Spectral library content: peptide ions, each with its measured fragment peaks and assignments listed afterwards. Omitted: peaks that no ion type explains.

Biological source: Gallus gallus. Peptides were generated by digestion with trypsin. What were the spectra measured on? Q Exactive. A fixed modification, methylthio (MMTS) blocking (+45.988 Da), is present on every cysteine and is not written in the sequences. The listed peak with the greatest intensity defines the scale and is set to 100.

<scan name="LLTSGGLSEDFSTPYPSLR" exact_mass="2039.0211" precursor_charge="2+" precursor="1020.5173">
<masses>1398.66 732.41 472.29 1182.57 199.18 1067.54 920.48 1625.76 175.12 1311.60 511.29 1813.85 136.08 833.44 120.08 455.26 714.39 375.24 215.14 328.22 635.36 529.30 618.32 303.13 158.09</masses>
<heights>100 93 58 47 44 42 35 31 24 21 19 17 17 17 14 12 11 11 10 10 8 8 8 7 5</heights>
<assignment>"y12" "y6" "y4" "y10" "a2" "y9" "y8" "y15" "y1" "y11" "b6-H2O" "y17" "immonium Y" "y7" "immonium F" "y4-NH3" "y6-H2O" "y3" "internal-LT" "b3" "y5" "b6" "y5-NH3" "internal-TSGG" "y1-NH3"</assignment>
</scan>
Confidence: firm, 99%

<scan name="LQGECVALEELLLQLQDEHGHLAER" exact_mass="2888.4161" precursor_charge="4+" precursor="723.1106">
<masses>773.39 708.34 652.82 829.93 242.15 716.85 110.07 102.06 682.36 175.12 587.27 243.13 948.46 886.46 1063.48 1118.48 1191.54 259.09 747.32 819.42 375.20 950.99 488.29 596.28 372.18 1304.62 764.38</masses>
<heights>100 69 57 41 41 39 33 33 31 31 25 23 22 21 21 21 21 20 18 18 18 18 16 16 15 15 13</heights>
<assignment>"y13++" "y12-NH3++" "y11++" "y14++" "b2" "y12++" "immonium H" "immonium E" "y6" "y1" "y10-H2O++" "internal-LE" "y8" "y15++" "y9" "b10" "y10" "internal-EE" "b7" "y7" "y3" "y16++" "y4" "y10++" "internal-LEE" "y11" "y13-H2O++"</assignment>
</scan>
Confidence: firm, 99%

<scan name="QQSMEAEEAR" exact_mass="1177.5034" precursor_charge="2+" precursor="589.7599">
<masses>922.39 580.75 704.32 575.28 327.13 175.12 240.10 246.16 101.07 835.36 686.31 504.24 375.20 104.05 261.09 191.09 1033.42 915.35 219.08 229.13 112.09</masses>
<heights>100 95 66 65 48 47 42 42 30 29 20 18 18 11 11 11 7 7 6 6 5</heights>
<assignment>"y8" "prec-H2O++" "y6" "y5" "b3-NH3" "y1" "b2-NH3" "y2" "a1" "y7" "y6-H2O" "y4" "y3" "immonium M" "internal-ME" "internal-SM-CO" "y9-NH3" "b8-H2O" "internal-SM" "a2" "immonium R-NH3"</assignment>
</scan>
Confidence: firm, 99%

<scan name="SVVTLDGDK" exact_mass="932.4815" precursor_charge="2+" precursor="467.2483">
<masses>159.11 747.39 648.32 319.16 434.19 201.12 547.27 147.11 130.08 215.14 262.14 729.38 401.17 229.12 197.13 630.31 268.17</masses>
<heights>100 39 31 23 18 17 16 13 8 5 4 4 3 3 3 2 2</heights>
<assignment>"a2" "y7" "y6" "y3" "y4" "internal-VT" "y5" "y1" "y1-NH3" "internal-TL" "y2" "y7-H2O" "internal-LDGD" "internal-LD" "internal-TL-H2O" "y6-H2O" "b3-H2O"</assignment>
</scan>
Confidence: firm, 99%